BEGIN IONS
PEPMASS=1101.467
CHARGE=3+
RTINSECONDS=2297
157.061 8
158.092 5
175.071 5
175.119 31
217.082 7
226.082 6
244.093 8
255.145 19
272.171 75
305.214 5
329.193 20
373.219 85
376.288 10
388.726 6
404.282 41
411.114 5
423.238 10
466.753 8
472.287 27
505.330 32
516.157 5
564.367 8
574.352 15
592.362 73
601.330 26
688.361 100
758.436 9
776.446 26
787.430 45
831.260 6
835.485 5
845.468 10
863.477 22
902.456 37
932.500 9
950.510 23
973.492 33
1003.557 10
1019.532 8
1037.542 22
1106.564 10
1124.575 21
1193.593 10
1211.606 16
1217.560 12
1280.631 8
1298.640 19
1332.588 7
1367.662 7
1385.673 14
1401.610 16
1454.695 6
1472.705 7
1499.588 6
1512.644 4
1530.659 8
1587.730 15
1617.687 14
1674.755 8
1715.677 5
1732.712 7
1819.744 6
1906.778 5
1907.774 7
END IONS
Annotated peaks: 157.061 internal SS-H2O, 158.092 y1-NH3, 175.071 internal SS, 175.119 y1, 217.082 internal SE, 255.145 y2-NH3, 272.171 y2, 305.214 intact tag, 373.219 y3, 376.288 a1, 404.282 b1, 472.287 y4, 505.330 b2, 564.367 a3, 574.352 b3-H2O, 592.362 b3, 601.330 y5, 688.361 y6, 758.436 b5-H2O, 776.446 b5, 787.430 y7, 835.485 a6, 845.468 b6-H2O, 863.477 b6, 902.456 y8, 932.500 b7-H2O, 950.510 b7, 973.492 y9, 1019.532 b8-H2O, 1037.542 b8, 1106.564 b9-H2O, 1124.575 b9, 1193.593 b10-H2O, 1211.606 b10, 1217.560 y11, 1280.631 b11-H2O, 1298.640 b11, 1332.588 y12, 1367.662 b12-H2O, 1385.673 b12, 1401.610 y13-H3PO4, 1454.695 b13-H2O, 1472.705 b13, 1499.588 y13, 1530.659 y14-H3PO4, 1587.730 b14, 1617.687 y15-H3PO4, 1674.755 b15, 1732.712 y16-H3PO4, 1819.744 y17-H3PO4, 1906.778 y18-H3PO4, 1907.774 y18-H3PO4 isotope
Possible sequences:
  (tmtpro)-VTSPSSSSSSSSSDSES(ph)DDEADVSEVTPR: 0.99
Theoretical neutral mass: 3301.3803 Da
Backbone bonds with an ion: 26 of 28
From protein: Isoform 2 of NADH dehydrogenase [ubiquinone] flavoprotein 3, mitochondrial (NDUFV3, P56181-2)
Location: 148-176
Observed mass: 3301.379 Da
Order not fixed by the main ion series: P4-S5, D19-E20

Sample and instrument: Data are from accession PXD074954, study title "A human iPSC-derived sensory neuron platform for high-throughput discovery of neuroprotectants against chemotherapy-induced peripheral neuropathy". The sample under study is from Homo sapiens. Conditions of this sample: run type: fraction series; extract: Fe-NTA phosphopeptide enrichment; fraction: 7. Enzyme used for proteolysis: trypsin. Instrument = Orbitrap Ascend; fragmentation = HCD.